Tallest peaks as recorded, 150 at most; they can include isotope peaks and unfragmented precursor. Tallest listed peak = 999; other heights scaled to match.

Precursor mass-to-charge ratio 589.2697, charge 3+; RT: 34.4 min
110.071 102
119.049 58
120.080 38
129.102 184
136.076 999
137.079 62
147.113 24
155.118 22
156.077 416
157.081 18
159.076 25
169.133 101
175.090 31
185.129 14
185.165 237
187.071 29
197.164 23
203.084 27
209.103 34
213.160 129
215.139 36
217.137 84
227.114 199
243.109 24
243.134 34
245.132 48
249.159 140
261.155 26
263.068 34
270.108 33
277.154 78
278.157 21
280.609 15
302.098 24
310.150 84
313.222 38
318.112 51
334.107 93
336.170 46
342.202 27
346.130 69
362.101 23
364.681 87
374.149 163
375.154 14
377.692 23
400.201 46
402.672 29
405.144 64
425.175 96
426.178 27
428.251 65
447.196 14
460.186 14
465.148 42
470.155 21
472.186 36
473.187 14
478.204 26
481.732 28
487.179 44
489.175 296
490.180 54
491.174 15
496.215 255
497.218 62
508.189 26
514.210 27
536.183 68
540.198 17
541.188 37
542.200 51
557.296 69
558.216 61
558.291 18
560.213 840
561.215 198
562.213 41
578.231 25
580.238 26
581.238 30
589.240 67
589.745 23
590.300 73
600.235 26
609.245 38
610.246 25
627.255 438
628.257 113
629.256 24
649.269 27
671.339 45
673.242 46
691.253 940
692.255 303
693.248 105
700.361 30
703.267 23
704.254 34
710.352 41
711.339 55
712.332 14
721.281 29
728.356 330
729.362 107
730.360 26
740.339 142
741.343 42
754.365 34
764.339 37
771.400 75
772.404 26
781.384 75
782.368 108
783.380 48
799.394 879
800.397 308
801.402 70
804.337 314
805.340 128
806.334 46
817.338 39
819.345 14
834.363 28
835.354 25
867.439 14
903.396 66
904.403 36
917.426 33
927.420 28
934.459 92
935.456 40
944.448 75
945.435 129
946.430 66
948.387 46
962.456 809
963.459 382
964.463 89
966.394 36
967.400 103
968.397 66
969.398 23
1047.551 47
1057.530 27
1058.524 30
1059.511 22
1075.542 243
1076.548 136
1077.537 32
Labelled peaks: 136.08 immonium Y, 691.25 y6, 799.39 b8, 560.21 y5, 962.46 b9, 627.26 y6-CH4SO, 156.08 y1, 963.46 b9 isotope, 728.36 b7, 804.34 y7, 800.40 b8 isotope, 692.26 y6 isotope, 489.18 y4, 496.22 y5-CH4SO, 1075.54 b10, 227.11 y2, 561.22 y5 isotope, 374.15 y3, 740.34 y7-CH4SO, 249.16 internal YL-CO, 1076.55 b10 isotope, 945.44 b9-NH3, 805.34 y7 isotope, 628.26 y6-CH4SO isotope, 782.37 b8-NH3, 729.36 b7 isotope, 967.40 y8, 110.07 immonium H, 425.18 y4-CH4SO, 334.11 internal ADM(+15.99), 934.46 a9, 964.46 b9 2nd isotope, 364.68 b7++, 217.14 internal LM-CO, 310.15 y3-CH4SO, 277.15 internal YL, 781.38 b8-H2O, 771.40 a8, 944.45 b9-H2O, 801.40 b8 2nd isotope, 557.30 b5, 346.13 y6++, 946.43 b9-NH3 isotope, 903.40 y8-CH4SO, 968.40 y8 isotope, 428.25 b4, 405.14 internal ADM(+15.99)A, 497.22 y5-CH4SO isotope, 137.08 immonium Y isotope, 490.18 y4 isotope, 318.11 internal MAD, 542.20 y5-H2O, 245.13 internal LM, 1047.55 a10, 673.24 y6-H2O, 336.17 b6++, 400.20 b8++, 671.34 b6, 465.15 internal MADM(+15.99), 741.34 y7-CH4SO isotope, 710.35 b7-H2O, 562.21 y5 2nd isotope, 935.46 a9 isotope, 313.22 b3, 904.40 y8-CH4SO isotope, 209.10 y2-H2O, 263.07 internal DM(+15.99), 175.09 internal MA-CO, 1058.52 b10-NH3, 700.36 a7, 402.67 y7++, 187.07 internal AD, 481.73 b9++, 1057.53 b10-H2O, 426.18 y4-CH4SO isotope, 203.08 internal MA, 772.40 a8 isotope, 730.36 b7 2nd isotope, 159.08 internal AD-CO, 243.11 internal NGA, 629.26 y6-CH4SO 2nd isotope, 969.40 y8 2nd isotope, 278.16 internal YL isotope, 157.08 y1 isotope, 280.61 y5++, 185.13 internal IA, 819.35 y15++, 375.15 y3 isotope
Peptide: KIADENGAYLMADM(+15.99)AH [near certain]
PTMs: oxidation on M14
Precursor mass error: +3.5 ppm
Explained intensity: 83%
From protein: Serine hydroxymethyltransferase, cytosolic (SHMT1, P34896)
Residues: 216-231
Taxon: Homo sapiens
Precursor neutral mass: 1764.787 Da
Order not shown by the fragments: I2-A3

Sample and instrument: The specimen is from Homo sapiens. MS/MS fragmentation: HCD.